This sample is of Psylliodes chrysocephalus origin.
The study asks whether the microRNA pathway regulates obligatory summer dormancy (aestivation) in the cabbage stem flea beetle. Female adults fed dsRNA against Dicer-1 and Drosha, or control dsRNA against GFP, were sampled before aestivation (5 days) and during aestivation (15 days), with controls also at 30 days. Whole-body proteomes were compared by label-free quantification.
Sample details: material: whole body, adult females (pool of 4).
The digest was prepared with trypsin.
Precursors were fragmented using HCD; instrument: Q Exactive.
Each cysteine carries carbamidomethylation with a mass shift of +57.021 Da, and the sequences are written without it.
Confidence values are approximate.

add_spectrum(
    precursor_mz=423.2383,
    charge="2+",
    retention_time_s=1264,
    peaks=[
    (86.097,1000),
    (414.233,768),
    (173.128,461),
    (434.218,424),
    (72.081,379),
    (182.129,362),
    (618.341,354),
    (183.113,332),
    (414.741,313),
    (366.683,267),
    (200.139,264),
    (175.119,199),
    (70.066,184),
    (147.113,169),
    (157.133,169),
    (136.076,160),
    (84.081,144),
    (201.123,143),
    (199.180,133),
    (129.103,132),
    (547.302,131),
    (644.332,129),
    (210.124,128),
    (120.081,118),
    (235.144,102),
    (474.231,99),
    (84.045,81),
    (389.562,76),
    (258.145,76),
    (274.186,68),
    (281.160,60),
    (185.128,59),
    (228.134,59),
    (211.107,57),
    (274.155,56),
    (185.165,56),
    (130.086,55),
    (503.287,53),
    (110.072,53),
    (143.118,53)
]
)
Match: QVAICVR
Confidence: near certain, 98%
Formula: C35H64N12O10S; Calculated monoisotopic mass: 844.4589 Da; Explained intensity: 54%; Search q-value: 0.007; Source protein: Calcium-transporting ATPase (PSYICH_LOCUS15424, A0A9P0DBF1); Neutral mass: 844.462 Da
Peak assignments: 72.081 [V immonium], 84.045 [Q-17 immonium], 86.097 [L/I immonium], 157.133 [internal AI-28], 175.119 [y1], 185.128 [internal AI], 200.139 [a2], 210.124 [b2-18], 211.107 [b2-17], 228.134 [b2], 274.155 [y4^2], 274.186 [y2], 281.160 [b3-18], 414.233 [prec-18^2], 434.218 [y3], 547.302 [y4], 618.341 [y5]